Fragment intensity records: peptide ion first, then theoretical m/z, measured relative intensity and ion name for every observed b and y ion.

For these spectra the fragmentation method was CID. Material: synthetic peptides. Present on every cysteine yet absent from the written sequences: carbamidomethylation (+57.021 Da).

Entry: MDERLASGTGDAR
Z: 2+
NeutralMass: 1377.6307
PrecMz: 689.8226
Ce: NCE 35
mz: [246.156, 247.075, 361.183, 376.117, 402.189, 418.204, 424.217, 430.700, 502.268, 519.252, 532.218, 566.789, 567.248, 576.274, 624.302, 645.302, 663.306, 716.340, 734.343, 803.372, 847.427, 860.393, 961.441, 1003.528, 1018.462, 1133.489, 1204.526]
i: [217, 14, 4, 2, 1, 5, 1, 1, 67, 3, 10, 999, 999, 12, 1, 9, 22, 10, 21, 5, 23, 2, 3, 1, 2, 336, 10]
assignment: ["y2", "b2", "y3", "b3", "b7^2+", "y4", "y9^2+", "b8^2+", "y10^2+", "y5", "b4", "y11^2+", "b11^2+", "y6", "y12^2+", "b5", "y7", "b6", "y8", "b7", "y9", "b8", "b9", "y10", "b10", "b11", "b12"]

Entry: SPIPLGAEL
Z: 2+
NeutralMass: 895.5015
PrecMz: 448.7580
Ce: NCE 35
mz: [132.102, 185.092, 261.145, 298.176, 332.182, 389.203, 395.229, 502.287, 508.313, 565.334, 599.340, 636.372, 712.424, 765.414, 809.477]
i: [121, 55, 190, 517, 78, 152, 29, 28, 165, 49, 761, 397, 28, 999, 2]
assignment: ["y1", "b2", "y2", "b3", "y3", "y4", "b4", "y5", "b5", "b6", "y6", "b7", "y7", "b8", "y8"]

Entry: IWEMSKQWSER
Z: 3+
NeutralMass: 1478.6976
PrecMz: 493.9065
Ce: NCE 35
mz: [175.119, 289.140, 300.171, 304.162, 353.169, 388.194, 391.194, 417.217, 429.213, 452.223, 460.733, 526.253, 545.263, 560.254, 577.273, 588.779, 590.774, 647.286, 653.300, 683.814, 705.331, 775.381, 833.426, 903.439, 920.458, 1051.499, 1089.519, 1176.551, 1180.542]
i: [4, 3, 153, 3, 13, 7, 24, 12, 25, 10, 47, 156, 12, 6, 28, 1, 999, 5, 3, 165, 15, 13, 1, 5, 2, 1, 1, 1, 1]
assignment: ["y1", "y4^2+", "b2", "y2", "y5^2+", "b6^2+", "y3", "y6^2+", "b3", "b7^2+", "y7^2+", "y8^2+", "b8^2+", "b4", "y4", "b9^2+", "y9^2+", "b5", "b10^2+", "y10^2+", "y5", "b6", "y6", "b7", "y7", "y8", "b8", "b9", "y9"]

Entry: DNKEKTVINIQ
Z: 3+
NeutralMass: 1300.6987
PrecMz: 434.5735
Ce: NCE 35
mz: [147.076, 230.077, 244.111, 260.160, 308.158, 358.172, 358.682, 374.203, 408.217, 408.253, 464.759, 472.774, 487.215, 487.287, 536.822, 578.322, 615.310, 687.404, 716.357, 815.426, 815.499, 928.510, 944.541, 1042.553]
i: [119, 28, 6, 39, 2, 8, 8, 17, 33, 33, 80, 4, 24, 24, 15, 999, 9, 2, 2, 4, 4, 20, 1, 3]
assignment: ["y1", "b2", "b4^2+", "y2", "b5^2+", "b3", "b6^2+", "y3", "b7^2+", "y7^2+", "b8^2+", "y8^2+", "b4", "y4", "y9^2+", "b10^2+", "b5", "y6", "b6", "b7", "y7", "b8", "y8", "b9"]

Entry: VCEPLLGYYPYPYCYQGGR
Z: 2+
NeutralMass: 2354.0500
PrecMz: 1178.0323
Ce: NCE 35
mz: [389.149, 417.220, 486.202, 580.284, 582.251, 599.286, 630.777, 712.309, 712.370, 740.314, 769.391, 822.351, 878.893, 903.378, 932.455, 935.435, 983.961, 1000.431, 1048.483, 1095.518, 1128.498, 1163.494, 1192.571, 1260.547, 1355.634, 1423.610, 1452.687, 1586.673, 1615.750, 1643.695, 1756.779, 1775.781, 1869.863, 1938.844, 1966.916]
i: [8, 11, 3, 27, 3, 23, 1, 114, 114, 51, 34, 3, 12, 10, 215, 6, 417, 427, 63, 427, 9, 26, 9, 999, 181, 508, 4, 96, 25, 349, 60, 11, 4, 8, 24]
assignment: ["b3", "y4", "b4", "y5", "y9^2+", "b5", "y10^2+", "y11^2+", "b6", "y6", "b7", "y13^2+", "y14^2+", "y7", "b8", "y15^2+", "y16^2+", "y8", "y17^2+", "b9", "y18^2+", "y9", "b10", "y10", "b11", "y11", "b12", "y12", "b13", "y13", "y14", "b14", "y15", "b15", "y16"]

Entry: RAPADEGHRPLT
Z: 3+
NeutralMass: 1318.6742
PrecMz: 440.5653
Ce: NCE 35
mz: [163.103, 198.621, 228.146, 233.150, 256.135, 312.185, 320.656, 325.198, 330.202, 340.696, 349.167, 396.235, 405.217, 417.696, 462.730, 486.303, 495.747, 498.249, 511.262, 544.273, 546.775, 582.294, 600.815, 623.362, 640.305, 680.384, 697.326, 809.426, 834.385, 924.453, 995.490, 1092.543]
i: [5, 2, 45, 12, 14, 310, 30, 12, 115, 367, 22, 654, 527, 159, 103, 294, 305, 7, 999, 40, 48, 45, 217, 129, 228, 149, 142, 16, 5, 7, 1, 5]
assignment: ["b3^2+", "b4^2+", "b2", "y2", "b5^2+", "y5^2+", "b6^2+", "b3", "y3", "y6^2+", "b7^2+", "b4", "y7^2+", "b8^2+", "y8^2+", "y4", "b9^2+", "y9^2+", "b5", "b10^2+", "y10^2+", "y11^2+", "b11^2+", "y5", "b6", "y6", "b7", "y7", "b8", "y8", "y9", "y10"]

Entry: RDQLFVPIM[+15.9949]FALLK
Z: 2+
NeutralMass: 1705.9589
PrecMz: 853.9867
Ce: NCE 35
mz: [260.197, 272.135, 373.281, 400.194, 426.257, 428.737, 444.318, 485.279, 513.278, 524.317, 558.797, 591.386, 632.331, 654.393, 660.346, 667.850, 718.423, 724.392, 738.422, 759.415, 775.936, 780.934, 948.559, 969.552, 1047.627, 1116.587, 1194.696, 1263.655, 1307.780, 1334.693, 1447.777, 1550.865, 1560.861]
i: [37, 21, 53, 16, 36, 28, 48, 125, 60, 35, 97, 68, 201, 125, 125, 280, 999, 121, 83, 735, 180, 131, 203, 114, 80, 52, 57, 65, 42, 96, 149, 25, 111]
assignment: ["y2", "b2", "y3", "b3", "y7^2+", "b7^2+", "y4", "b8^2+", "b4", "y9^2+", "b9^2+", "y5", "b10^2+", "y11^2+", "b5", "b11^2+", "y12^2+", "b12^2+", "y6", "b6", "y13^2+", "b13^2+", "y8", "b8", "y9", "b9", "y10", "b10", "y11", "b11", "b12", "y13", "b13"]

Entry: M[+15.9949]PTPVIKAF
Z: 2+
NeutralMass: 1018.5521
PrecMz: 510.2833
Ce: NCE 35
mz: [166.086, 237.123, 239.655, 245.095, 289.189, 337.715, 346.143, 365.218, 388.239, 392.225, 427.744, 436.766, 478.302, 542.264, 577.371, 655.348, 674.424, 775.471, 783.443, 854.480, 872.524]
i: [141, 165, 1, 645, 7, 135, 291, 421, 413, 33, 292, 95, 799, 70, 77, 231, 999, 258, 196, 80, 77]
assignment: ["y1", "y2", "y4^2+", "b2", "y5^2+", "y6^2+", "b3", "y3", "y7^2+", "b7^2+", "b8^2+", "y8^2+", "y4", "b5", "y5", "b6", "y6", "y7", "b7", "b8", "y8"]